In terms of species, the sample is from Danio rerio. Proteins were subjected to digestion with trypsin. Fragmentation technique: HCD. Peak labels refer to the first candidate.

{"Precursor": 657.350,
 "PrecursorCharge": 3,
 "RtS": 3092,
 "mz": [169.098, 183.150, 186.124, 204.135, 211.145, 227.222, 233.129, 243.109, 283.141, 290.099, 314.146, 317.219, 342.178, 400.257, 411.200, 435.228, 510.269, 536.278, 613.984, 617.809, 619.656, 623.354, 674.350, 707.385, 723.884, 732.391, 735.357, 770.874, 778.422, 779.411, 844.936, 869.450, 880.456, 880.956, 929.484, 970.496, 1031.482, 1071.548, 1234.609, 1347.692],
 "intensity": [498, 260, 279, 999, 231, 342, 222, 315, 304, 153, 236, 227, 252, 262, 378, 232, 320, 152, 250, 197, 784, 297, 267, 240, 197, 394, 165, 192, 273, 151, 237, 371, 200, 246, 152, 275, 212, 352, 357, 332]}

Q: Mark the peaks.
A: [(204.135, "y2"), (317.219, "y3"), (732.391, "y7"), (869.450, "y8"), (435.228, "y8 2+"), (970.496, "y9"), (1071.548, "y10"), (536.278, "y10 2+"), (1234.609, "y11"), (617.809, "y11 2+"), (1347.692, "y12"), (674.350, "y12 2+"), (723.884, "y13 2+"), (844.936, "y15 2+"), (880.456, "y16 2+"), (619.656, "y17 3+"), (211.145, "b2"), (623.354, "b6"), (186.124, "y2-H2O"), (183.150, "a2"), (169.098, "internal-PA"), (243.109, "internal-NQ"), (283.141, "internal-PAN"), (314.146, "internal-ANQ"), (342.178, "internal-NQV"), (411.200, "internal-PANQ"), (510.269, "internal-PANQV"), (880.956, "y16 2+ iso1")]

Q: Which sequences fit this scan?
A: IPANQVLYTTHSEQAIGK 99%